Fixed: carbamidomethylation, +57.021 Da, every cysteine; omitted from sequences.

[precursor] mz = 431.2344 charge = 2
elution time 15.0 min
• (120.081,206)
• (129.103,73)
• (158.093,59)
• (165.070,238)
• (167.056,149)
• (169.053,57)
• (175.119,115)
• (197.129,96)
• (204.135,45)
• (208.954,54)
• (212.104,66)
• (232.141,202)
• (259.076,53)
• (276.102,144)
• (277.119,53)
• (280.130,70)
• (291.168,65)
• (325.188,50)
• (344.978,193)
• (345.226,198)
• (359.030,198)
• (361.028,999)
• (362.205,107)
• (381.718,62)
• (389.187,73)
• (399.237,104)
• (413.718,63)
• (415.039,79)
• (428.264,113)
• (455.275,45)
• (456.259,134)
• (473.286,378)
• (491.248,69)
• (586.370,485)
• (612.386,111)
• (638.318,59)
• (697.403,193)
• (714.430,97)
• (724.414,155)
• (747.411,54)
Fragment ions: {"y1": 175.119, "y2": 232.141, "y3": 345.226, "y4": 473.286, "y5": 586.370, "y6": 714.430, "b2": 276.102, "b3": 389.187, "y1-NH3": 158.093, "y4-H2O": 455.275, "y4-NH3": 456.259, "y6-NH3": 697.403, "b2-CH4SO": 212.104, "b2-NH3": 259.076, "b3-CH4SO": 325.188, "p-CH4SO++": 399.237}
Best match: M(+15.99)QLQLGR
Estimated probability: 0.99
Mods: oxidation on M1; Elemental formula: C35H64N12O11S; Calculated monoisotopic mass: 860.4538 Da; Backbone bonds with an ion: 6 of 6; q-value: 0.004; From protein: Histone-lysine N-methyltransferase SETD5 (SETD5, Q9C0A6); Position in protein: 269-275; Species: Homo sapiens; Peptide ends: one end was not made by the enzyme; Order taken from the database: none

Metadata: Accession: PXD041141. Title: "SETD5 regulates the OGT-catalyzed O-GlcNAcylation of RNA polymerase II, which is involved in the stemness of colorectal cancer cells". The sample material stems from Homo sapiens. Sample details: strain: HEK293T; material: cells, anti-FLAG immunoprecipitate (SETD5 gel band); genotype: Flag-SETD5 and OGT overexpression; treatment: Thiamet-G (OGA inhibitor); extract: anti-FLAG immunoprecipitation, in-gel tryptic digest. The proteins underwent trypsin digestion. Fragmentation was carried out by HCD, with Orbitrap Fusion Lumos as the instrument.